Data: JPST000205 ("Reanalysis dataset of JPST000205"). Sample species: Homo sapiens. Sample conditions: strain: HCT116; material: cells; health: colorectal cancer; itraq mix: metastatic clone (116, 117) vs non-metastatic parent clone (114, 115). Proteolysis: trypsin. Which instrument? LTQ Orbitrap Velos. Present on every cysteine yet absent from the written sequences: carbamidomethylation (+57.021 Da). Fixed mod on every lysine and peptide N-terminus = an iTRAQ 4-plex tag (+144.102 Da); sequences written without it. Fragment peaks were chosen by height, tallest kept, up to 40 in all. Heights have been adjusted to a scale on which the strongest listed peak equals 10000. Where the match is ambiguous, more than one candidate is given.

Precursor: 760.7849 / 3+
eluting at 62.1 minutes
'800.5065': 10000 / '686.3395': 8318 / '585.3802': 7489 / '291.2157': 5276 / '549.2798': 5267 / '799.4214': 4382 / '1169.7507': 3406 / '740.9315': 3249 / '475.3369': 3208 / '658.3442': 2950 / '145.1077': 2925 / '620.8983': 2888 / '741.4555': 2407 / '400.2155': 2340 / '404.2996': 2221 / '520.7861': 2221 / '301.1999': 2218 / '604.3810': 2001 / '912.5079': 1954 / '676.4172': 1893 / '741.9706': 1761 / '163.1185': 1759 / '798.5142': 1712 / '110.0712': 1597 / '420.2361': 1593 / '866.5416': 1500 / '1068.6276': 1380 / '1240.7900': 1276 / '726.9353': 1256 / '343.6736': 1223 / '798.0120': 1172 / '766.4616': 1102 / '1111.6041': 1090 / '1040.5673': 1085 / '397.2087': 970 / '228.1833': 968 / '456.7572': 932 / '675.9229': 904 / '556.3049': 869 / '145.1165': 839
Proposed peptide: FQEHIIQAPKPVEAIK
Estimated confidence: firm, 99%
Modifications: only the fixed ones; Molecular formula: C98[13C]9H174N25[15N]3O26; Precursor error: -1.7 ppm; Matched intensity: 85%; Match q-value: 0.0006
What each peak is:
- 800.51: y6
- 686.34: b4
- 585.38: y8^2
- 291.22: y1
- 549.28: b3
- 799.42: b5
- 1169.75: y8
- 740.93: b10^2
- 475.34: y3
- 658.34: a4
- 620.90: y9^2
- 400.22: b5^2
- 404.30: y2
- 520.79: b7^2
- 604.38: y4
- 912.51: b6
- 676.42: y10-NH3^2
- 798.51: y12^2 13C
- 110.07: Imm-H
- 420.24: b2
- 866.54: y13^2
- 1240.79: y9
- 343.67: b4^2
- 798.01: y12^2
- 766.46: internal PKPVEA
- 1111.60: b8
- 1040.57: b7
- 397.21: internal PVEA
- 456.76: b6^2
- 675.92: y10-H2O^2
- 556.30: b8^2